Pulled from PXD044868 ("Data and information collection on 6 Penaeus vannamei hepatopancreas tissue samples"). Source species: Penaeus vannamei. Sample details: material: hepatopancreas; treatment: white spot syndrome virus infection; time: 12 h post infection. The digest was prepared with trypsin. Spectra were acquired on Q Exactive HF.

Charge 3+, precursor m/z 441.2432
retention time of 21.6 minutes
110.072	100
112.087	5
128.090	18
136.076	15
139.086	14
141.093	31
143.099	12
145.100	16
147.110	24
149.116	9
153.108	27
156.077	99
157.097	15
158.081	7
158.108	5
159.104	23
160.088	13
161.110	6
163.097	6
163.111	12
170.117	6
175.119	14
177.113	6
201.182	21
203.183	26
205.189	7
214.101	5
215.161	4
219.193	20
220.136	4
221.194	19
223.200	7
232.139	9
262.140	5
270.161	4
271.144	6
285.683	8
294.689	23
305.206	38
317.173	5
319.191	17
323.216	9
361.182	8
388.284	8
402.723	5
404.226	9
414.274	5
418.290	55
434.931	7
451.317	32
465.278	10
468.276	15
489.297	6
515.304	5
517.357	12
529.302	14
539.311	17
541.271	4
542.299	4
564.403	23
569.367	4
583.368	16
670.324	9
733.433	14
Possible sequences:
1. [iTRAQ8plex]-YALEHTQR: 0.99
Modifications: an iTRAQ 8-plex tag on the N-terminus | Calculated monoisotopic mass: 1320.7093 Da | Precursor mass error: -1.2 ppm | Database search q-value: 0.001 | Protein match: Angiomotin (C7M84_022046, A0A423U7V7) | Location: 55-62 | Organism: Penaeus vannamei | Precursor neutral mass: 1320.708 Da
Peak assignments: 110.072 is immonium H; 112.087 is immonium R-NH3; 136.076 is immonium Y; 175.119 is y1; 262.140 is y4-H2O++; 271.144 is y4++; 404.226 is y3; 468.276 is b1; 539.311 is b2; 670.324 is y5